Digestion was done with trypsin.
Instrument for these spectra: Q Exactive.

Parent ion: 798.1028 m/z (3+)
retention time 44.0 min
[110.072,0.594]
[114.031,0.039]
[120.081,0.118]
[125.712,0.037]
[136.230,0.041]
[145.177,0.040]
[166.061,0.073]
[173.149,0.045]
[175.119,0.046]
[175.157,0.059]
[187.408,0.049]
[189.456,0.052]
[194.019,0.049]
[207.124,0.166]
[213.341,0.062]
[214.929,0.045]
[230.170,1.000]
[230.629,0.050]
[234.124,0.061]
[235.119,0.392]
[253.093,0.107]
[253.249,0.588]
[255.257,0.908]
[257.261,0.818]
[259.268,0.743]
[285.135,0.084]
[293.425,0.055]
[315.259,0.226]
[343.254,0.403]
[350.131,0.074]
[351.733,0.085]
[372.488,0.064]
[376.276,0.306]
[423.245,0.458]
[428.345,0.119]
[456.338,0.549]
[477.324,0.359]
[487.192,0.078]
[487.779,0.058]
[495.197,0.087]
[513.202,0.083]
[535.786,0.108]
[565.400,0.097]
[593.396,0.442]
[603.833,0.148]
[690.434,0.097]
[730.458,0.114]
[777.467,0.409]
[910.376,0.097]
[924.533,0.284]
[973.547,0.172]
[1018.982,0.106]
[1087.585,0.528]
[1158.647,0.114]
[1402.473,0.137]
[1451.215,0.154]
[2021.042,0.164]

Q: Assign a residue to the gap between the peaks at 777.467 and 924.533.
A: The difference is 147.066, which corresponds to phenylalanine (F), residue mass 147.068.

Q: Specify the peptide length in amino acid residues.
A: Number of residues: 16.

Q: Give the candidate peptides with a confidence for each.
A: (tmt)-IIHHDQNFPHFSNVTK(tmt) [very high]

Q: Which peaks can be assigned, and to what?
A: 376.276 (y1) | 477.324 (y2) | 690.434 (y4) | 777.467 (y5) | 924.533 (y6) | 1158.647 (y8) | 343.254 (b1) | 456.338 (b2) | 593.396 (b3) | 730.458 (b4) | 423.245 (b5++) | 973.547 (b6) | 1087.585 (b7) | 535.786 (b7-NH3++) | 315.259 (a1) | 428.345 (a2) | 565.400 (a3) | 207.124 (PH-CO internal) | 235.119 (PH internal) | 253.093 (HD internal) | 285.135 (HF internal) | 495.197 (HDQN internal) | 110.072 (Imm-H) | 120.081 (Imm-F) | 230.170 (cleaved tag)